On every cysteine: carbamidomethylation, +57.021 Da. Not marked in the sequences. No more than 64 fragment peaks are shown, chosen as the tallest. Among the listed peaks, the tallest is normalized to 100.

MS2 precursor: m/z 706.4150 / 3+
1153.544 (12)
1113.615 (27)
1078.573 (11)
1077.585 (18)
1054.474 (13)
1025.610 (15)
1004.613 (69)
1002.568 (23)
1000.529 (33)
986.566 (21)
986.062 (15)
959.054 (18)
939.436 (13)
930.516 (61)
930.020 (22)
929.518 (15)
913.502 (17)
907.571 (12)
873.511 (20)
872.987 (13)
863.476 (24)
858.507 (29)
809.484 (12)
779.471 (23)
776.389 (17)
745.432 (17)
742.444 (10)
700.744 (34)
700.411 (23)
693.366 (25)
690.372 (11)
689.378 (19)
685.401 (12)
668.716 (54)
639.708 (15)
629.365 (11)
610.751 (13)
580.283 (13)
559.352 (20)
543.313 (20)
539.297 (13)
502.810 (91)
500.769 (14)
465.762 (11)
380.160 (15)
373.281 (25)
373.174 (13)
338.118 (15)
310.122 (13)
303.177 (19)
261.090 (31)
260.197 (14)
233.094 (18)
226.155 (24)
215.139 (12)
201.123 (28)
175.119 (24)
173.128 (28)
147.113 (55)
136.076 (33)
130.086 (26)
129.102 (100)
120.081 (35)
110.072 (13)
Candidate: ISGDKKLEEIPKYKDLLK
Probability: 99%
Modifications: none
Formula: C97H165N23O29
Calculated mass: 2116.2144 Da
Explained intensity: 58%
Source protein: 26S proteasome non-ATPase regulatory subunit 12 (PSMD12, O00232)
Location: 290-307
Protein's organism: Homo sapiens
Observed mass: 2116.223 Da
Order taken from the database: G3-D4, P11-K12, Y13-D15
Fragment matches:
  147.11 y1
  260.20 y2
  373.28 y3
  779.47 y6
  1004.61 y8
  502.81 y8(2+)
  559.35 y9(2+)
  959.05 y16(2+)
  639.71 y16(3+)
  1002.57 y17(2+)
  668.72 y17(3+)
  201.12 b2
  373.17 b4
  629.37 b6
  742.44 b7
  1000.53 b9
  500.77 b9(2+)
  1113.62 b10
  929.52 b16(2+)
  986.06 b17(2+)
  129.10 y1-H2O
  130.09 y1-NH3
  173.13 a2
  700.41 precursor-H2O(3+)
  226.16 int(PK)
  136.08 imm. Y
  700.74 precursor-H2O(3+) M+1
  930.02 b16(2+) M+1
  986.57 b17(2+) M+1

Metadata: The sample analysed here came from Homo sapiens. The enzyme used for digestion was trypsin. How were the ions fragmented? By HCD.